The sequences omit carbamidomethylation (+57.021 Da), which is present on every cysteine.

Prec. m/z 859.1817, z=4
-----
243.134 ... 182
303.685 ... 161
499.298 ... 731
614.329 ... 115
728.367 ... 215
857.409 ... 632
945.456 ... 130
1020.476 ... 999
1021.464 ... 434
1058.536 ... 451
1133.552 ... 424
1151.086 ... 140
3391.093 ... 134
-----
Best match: ELVSNASDAADKLRFEALANNALYENDPNLR
Confidence: probable, 90%
Modified residues: none
Formula: C147H233N43O52
Monoisotopic mass: 3432.6910 Da
Intensity explained: 82%
Cleavages seen: 8 of 30
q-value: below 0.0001
Peak labels:
499.298	y4+
614.329	y5+
728.367	y6+
857.409	y7+
1020.476	y8+
1133.552	y9+
243.134	b2+
1058.536	b20++
1151.086	b22++

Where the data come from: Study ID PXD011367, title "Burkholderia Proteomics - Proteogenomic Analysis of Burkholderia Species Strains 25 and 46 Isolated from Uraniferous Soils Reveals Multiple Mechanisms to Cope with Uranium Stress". Source species: Burkholderia sp. H5.7(2011). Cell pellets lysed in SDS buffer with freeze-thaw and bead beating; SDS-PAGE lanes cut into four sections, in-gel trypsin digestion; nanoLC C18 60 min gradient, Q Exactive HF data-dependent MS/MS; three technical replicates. Recorded for this sample: strain: SRS-46; genome: SAMN08567954; material: cells; treatment: uranyl nitrate; dose: 1000 µM uranium; time: 1 day; medium: 4 M medium with 0.04% yeast extract. The enzyme used for digestion was trypsin.